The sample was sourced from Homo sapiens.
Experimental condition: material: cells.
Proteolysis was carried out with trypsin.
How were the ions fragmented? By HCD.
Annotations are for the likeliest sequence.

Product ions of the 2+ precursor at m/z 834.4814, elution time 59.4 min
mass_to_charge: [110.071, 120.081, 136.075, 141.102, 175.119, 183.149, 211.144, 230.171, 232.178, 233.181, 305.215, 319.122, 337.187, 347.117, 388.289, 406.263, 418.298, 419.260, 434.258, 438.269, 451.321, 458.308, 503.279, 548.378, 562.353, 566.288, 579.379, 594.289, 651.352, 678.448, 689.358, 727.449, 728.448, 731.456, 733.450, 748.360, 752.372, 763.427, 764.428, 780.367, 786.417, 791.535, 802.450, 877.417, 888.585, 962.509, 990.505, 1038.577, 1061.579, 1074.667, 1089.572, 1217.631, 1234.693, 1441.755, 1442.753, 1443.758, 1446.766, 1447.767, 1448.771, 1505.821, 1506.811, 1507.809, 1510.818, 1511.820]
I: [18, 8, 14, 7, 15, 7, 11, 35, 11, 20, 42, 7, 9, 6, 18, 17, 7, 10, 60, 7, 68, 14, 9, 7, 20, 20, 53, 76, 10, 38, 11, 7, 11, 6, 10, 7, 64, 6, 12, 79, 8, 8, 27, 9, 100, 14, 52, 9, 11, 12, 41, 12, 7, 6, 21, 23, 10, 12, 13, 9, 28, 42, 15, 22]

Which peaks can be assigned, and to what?
451.321 y1 +K[+304.2071], 579.379 y2 +Q, 678.448 y3 +V, 791.535 y4 +L, 888.585 y5 +P, 1074.667 y6 +W, 1234.693 y7 +C[+57.0215], 434.258 b1 +[+304.2071]-E, 594.289 b2 +C[+57.0215], 780.367 b3 +W, 877.417 b4 +P, 990.505 b5 +L, 1089.572 b6 +V, 1217.631 b7 +Q, 562.353 y2-NH3, 406.263 a1, 566.288 a2, 752.372 a3, 962.509 a5, 1061.579 a6, 183.149 internal PL-CO, 211.144 internal PL, 319.122 internal C[+57.0215]W-CO, 347.117 internal C[+57.0215]W, 438.269 internal PLVQ, 305.215 whole tag

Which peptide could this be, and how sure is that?
[+304.2071]-EC[+57.0215]WPLVQK[+304.2071] (0.90)